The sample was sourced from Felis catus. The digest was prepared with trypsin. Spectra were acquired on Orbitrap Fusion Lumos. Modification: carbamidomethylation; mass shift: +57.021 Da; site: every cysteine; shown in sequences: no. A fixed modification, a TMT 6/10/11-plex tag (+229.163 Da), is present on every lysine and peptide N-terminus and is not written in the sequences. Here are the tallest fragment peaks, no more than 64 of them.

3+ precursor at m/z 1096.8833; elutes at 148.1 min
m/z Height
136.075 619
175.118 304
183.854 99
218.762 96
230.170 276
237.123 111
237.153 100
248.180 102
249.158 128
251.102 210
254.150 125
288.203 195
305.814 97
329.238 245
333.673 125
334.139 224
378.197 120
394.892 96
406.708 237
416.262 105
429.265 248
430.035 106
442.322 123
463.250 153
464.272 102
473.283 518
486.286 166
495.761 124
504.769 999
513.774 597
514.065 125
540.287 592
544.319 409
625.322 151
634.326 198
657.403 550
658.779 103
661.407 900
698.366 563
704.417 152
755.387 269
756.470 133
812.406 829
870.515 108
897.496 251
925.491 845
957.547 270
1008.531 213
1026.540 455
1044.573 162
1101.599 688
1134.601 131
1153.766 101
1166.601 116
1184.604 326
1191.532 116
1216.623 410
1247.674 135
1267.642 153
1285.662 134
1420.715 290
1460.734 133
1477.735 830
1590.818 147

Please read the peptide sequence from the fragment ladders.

Precursor record: m/z 1096.8833 | charge 3+ | neutral mass 3287.628 Da.

The y ions, taken from the C-terminus, build up from water plus a proton (19.018):
y1 175.118: +156.100 = R
y2 288.203: +113.085 = L/I
y3 416.262: +128.059 = Q
y4 473.283: +57.021 = G
y5 544.319: +71.036 = A
y6 657.403: +113.084 = L/I
y7 756.470: +99.067 = V
y8 870.515: +114.045 = N
y9 957.547: +87.032 = S
y10 1044.573: +87.026 = S
y11 1101.599: +57.026 = G
y12 1216.623: +115.024 = D
y14 1420.715: +204.092 = a gap that fits F + G (order open)
y15 1477.735: +57.020 = G
y16 1590.818: +113.083 = L/I
End of the y ladder to MH+: 1697.82 = a gap, left open

In the b series, reading runs from the N-terminus and begins at a proton (1.007):
b2 429.265: +428.258 = a gap that fits A + Q, after taking off the terminal +229.16 (order open)
b3 486.286: +57.021 = G
b5 698.366: +212.080 = a gap that fits D + P (order open)
b6 755.387: +57.021 = G
b7 812.406: +57.019 = G
b8 925.491: +113.085 = L/I
b9 1026.540: +101.049 = T
b11 1184.604: +158.064 = a gap that fits A + S, or G + T (order open)
b12 1285.662: +101.058 = T

Given the precursor mass, the b ion at 1285.662 and the y ion at 1590.818 break bonds that are 413.16 apart: a gap, left open

That gives [428.258]G[212.080]GGLT[158.064]T[413.16]LG[204.092]DGSSNVLAGQLR; these steps do not settle the rest. Leu and Ile weigh the same, so both are written L.

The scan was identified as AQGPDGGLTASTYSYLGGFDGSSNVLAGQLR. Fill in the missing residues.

428.258 Da is (+229.16)-AQ, whose residues add up to 428.259.
212.080 Da is PD, whose residues add up to 212.080.
158.064 Da is AS, whose residues add up to 158.069.
413.16 Da is YSY, whose residues add up to 413.159.
204.092 Da is GF, whose residues add up to 204.090.
Total: 3287.626 Da calculated, 3287.628 Da from the precursor.

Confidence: very strong
Peaks accounted for: 175.118 y1 | 288.203 y2 | 416.262 y3 | 473.283 y4 | 544.319 y5 | 657.403 y6 | 756.470 y7 | 870.515 y8 | 957.547 y9 | 1044.573 y10 | 1101.599 y11 | 1216.623 y12 | 1420.715 y14 | 1477.735 y15 | 1590.818 y16 | 429.265 b2 | 486.286 b3 | 698.366 b5 | 755.387 b6 | 812.406 b7 | 925.491 b8 | 1026.540 b9 | 1184.604 b11 | 1285.662 b12 | 1008.531 b9-H2O | 1166.601 b11-H2O | 897.496 a8 | 251.102 internal YS | 136.075 immonium Y | 230.170 whole tag